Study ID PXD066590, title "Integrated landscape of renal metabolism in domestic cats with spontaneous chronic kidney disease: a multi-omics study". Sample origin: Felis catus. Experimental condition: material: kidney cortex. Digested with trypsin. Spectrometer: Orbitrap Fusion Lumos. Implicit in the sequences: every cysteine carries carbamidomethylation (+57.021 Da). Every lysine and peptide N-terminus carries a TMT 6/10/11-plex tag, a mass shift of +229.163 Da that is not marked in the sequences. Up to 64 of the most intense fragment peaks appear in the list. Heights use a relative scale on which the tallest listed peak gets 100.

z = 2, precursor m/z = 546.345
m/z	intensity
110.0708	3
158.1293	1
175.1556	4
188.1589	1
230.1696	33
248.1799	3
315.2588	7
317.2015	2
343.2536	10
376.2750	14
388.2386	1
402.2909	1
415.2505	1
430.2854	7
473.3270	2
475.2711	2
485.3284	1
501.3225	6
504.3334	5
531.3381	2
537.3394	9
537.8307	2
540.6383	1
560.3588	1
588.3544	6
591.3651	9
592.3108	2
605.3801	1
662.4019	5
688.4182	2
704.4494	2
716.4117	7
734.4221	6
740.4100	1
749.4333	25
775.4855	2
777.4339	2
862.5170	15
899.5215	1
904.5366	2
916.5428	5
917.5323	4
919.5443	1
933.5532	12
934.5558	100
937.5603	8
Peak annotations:
- y1 +K, 376.2750
- y3 +GA, 504.3334
- y4 +S, 591.3651
- y5 +L, 704.4494
- y6 +A, 775.4855
- b1 +S, 317.2015
- b2 +A, 388.2386
- b3 +L, 501.3225
- b4 +S, 588.3544
- b6 +GA, 716.4117
- y2-NH3, 430.2854
- a3, 473.3270
- a4, 560.3588
- a6, 688.4182
- prec-H2O^2+, 537.3394
- prec-NH3^2+, 537.8307
- intact tag, 230.1696
Candidate: SALSGAK - 0.95
Mods: only the fixed ones | Calculated mass: 1090.6752 Da | Share of listed intensity explained: 32% | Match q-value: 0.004 | Protein's organism: Felis catus | Order taken from the database: G5-A6